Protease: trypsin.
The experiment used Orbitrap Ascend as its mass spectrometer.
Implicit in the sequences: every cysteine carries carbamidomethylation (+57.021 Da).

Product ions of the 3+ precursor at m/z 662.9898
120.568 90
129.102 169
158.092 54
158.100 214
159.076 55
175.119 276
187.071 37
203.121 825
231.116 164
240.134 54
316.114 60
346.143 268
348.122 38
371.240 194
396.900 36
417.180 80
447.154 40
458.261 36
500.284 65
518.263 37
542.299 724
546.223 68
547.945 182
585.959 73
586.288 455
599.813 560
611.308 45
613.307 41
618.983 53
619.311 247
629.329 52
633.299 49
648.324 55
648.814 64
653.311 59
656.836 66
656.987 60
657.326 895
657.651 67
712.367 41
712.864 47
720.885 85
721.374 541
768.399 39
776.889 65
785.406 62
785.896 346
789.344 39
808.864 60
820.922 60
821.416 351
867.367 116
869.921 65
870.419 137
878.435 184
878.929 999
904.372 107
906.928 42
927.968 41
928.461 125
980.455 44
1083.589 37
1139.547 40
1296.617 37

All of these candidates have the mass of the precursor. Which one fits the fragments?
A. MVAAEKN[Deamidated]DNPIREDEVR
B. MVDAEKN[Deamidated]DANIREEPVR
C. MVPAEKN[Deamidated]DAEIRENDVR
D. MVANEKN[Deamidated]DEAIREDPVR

(B)

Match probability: 99%
Identified fragments: y15^2+ at 878.929, y11^2+ at 657.326, a2 at 203.121, y9^2+ at 542.299, y10^2+ at 599.813, y12^2+ at 721.374, y15^3+ at 586.288, y14^2+ at 821.416, y13^2+ at 785.896, y1 at 175.119, b3 at 346.143, y16^3+ at 619.311, y3 at 371.240, y14^3+ at 547.945, b2 at 231.116, y15-NH3^2+ at 870.419, y16^2+ at 928.461, b8 at 904.372, b4 at 417.180, b5 at 546.223, y13-H2O^2+ at 776.889, y15-H2O^2+ at 869.921, y4 at 500.284, y11-NH3^2+ at 648.814, b14^2+ at 808.864, DAE internal at 316.114, precursor-H2O^3+ at 656.987, DA-CO internal at 159.076, y11-H2O^2+ at 648.324, y1-NH3 at 158.092, y5 at 629.329, y12-NH3^2+ at 712.864, b16^2+ at 906.928, y12-H2O^2+ at 712.367, b7 at 789.344, y6-NH3 at 768.399, y9 at 1083.589, DA internal at 187.071, y11-NH3 at 1296.617